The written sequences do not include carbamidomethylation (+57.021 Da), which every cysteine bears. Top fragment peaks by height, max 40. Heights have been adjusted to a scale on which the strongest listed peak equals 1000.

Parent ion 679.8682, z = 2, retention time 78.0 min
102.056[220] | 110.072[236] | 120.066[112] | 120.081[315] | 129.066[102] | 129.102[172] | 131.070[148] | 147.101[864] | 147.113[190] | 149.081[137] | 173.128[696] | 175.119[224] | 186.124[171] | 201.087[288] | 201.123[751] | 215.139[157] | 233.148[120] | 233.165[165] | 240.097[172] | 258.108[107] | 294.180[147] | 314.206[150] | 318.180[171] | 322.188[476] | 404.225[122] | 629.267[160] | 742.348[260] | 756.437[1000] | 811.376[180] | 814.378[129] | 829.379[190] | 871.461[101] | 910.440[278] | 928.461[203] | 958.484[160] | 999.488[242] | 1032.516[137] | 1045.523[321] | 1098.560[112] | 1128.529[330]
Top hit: SLISSDPAAIGATR - 0.99
Mods: none
Intensity explained: 35%
Cleavage: one end was not made by the enzyme
Residues whose order the peaks leave open: S1-L2, P7-I10, G11-T13
Assignments: 175.12 y1 | 404.23 y4 | 756.44 y8 | 871.46 y9 | 958.48 y10 | 1045.52 y11 | 201.12 b2 | 314.21 b3 | 173.13 a2

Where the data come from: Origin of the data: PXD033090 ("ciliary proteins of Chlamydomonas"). Organism(s): Chlamydomonas reinhardtii. The proteins underwent trypsin digestion. The peptide ions were fragmented by HCD; the mass spectrometer was Q Exactive HF.